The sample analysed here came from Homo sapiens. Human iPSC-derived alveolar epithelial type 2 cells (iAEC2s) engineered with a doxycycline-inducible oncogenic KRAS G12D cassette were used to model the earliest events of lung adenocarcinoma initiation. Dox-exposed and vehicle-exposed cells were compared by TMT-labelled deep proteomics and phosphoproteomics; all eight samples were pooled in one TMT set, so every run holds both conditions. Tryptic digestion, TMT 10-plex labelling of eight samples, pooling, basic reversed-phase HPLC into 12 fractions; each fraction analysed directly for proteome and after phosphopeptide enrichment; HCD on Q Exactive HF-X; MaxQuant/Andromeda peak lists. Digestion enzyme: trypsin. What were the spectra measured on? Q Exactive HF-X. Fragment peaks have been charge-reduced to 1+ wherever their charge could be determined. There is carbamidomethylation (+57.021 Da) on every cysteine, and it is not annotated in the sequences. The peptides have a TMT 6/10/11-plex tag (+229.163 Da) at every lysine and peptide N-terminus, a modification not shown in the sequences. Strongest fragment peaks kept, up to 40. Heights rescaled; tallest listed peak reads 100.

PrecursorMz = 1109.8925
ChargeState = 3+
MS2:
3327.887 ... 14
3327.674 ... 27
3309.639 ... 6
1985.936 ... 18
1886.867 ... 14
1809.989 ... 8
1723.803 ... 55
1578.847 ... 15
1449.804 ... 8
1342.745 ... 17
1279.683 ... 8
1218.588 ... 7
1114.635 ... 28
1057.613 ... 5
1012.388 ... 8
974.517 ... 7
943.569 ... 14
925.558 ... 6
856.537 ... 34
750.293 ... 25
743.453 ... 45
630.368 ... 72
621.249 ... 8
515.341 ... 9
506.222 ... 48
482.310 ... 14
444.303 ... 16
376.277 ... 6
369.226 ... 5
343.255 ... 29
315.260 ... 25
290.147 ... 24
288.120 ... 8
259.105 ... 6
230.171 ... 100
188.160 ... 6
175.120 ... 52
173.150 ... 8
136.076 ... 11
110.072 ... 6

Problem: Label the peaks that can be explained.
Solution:
136.076	imm(Y)
175.120	y1
230.171	intact tag
259.105	SNG internal
288.120	TAD internal
290.147	y2
315.260	a1
343.255	b1
444.303	b2
506.222	y4
515.341	b3
621.249	y5
630.368	b4
743.453	b5
750.293	y6
856.537	b6
925.558	b7-H2O
943.569	b7
974.517	PQKEFD internal
1012.388	y8
1057.613	b8
1114.635	b9
1342.745	b11
1723.803	y12
1886.867	y13
1985.936	y14
3327.674	parent

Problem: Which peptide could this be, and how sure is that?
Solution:
- ITADLLSNGIDVYPQKEFDEDSEDR, 99%